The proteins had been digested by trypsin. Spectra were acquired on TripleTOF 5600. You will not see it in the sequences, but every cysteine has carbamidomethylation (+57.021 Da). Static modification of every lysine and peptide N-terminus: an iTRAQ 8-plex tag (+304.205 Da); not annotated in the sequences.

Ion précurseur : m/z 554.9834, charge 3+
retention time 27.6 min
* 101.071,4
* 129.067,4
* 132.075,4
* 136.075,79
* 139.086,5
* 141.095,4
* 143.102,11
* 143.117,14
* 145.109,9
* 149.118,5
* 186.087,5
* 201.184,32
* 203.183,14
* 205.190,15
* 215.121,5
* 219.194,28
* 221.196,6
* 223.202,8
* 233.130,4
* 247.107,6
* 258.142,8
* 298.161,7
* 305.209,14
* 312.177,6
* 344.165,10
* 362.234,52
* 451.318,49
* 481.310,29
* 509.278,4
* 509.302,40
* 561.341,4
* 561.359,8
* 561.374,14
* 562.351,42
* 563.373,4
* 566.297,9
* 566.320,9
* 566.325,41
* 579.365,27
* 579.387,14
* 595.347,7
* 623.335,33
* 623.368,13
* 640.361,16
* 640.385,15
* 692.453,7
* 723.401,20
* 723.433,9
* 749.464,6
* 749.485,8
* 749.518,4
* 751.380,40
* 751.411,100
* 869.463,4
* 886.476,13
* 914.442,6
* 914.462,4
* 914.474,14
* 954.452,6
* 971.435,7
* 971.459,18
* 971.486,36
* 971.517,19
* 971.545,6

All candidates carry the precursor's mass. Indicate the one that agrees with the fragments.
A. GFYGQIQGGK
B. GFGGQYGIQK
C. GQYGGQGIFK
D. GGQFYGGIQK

B.

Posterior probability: 99%
Labelled peaks: 101.071 (imm. Q) | 136.075 (imm. Y) | 186.087 (int GQ) | 362.234 (b1) | 451.318 (y1) | 481.310 (a2) | 509.302 (b2) | 562.351 (y2-NH3) | 566.325 (b3) | 579.387 (y2) | 595.347 (a4) | 623.335 (b4) | 692.453 (y3) | 749.485 (y4) | 751.411 (b5) | 886.476 (a6) | 914.462 (b6) | 954.452 (b7-NH3) | 971.486 (b7)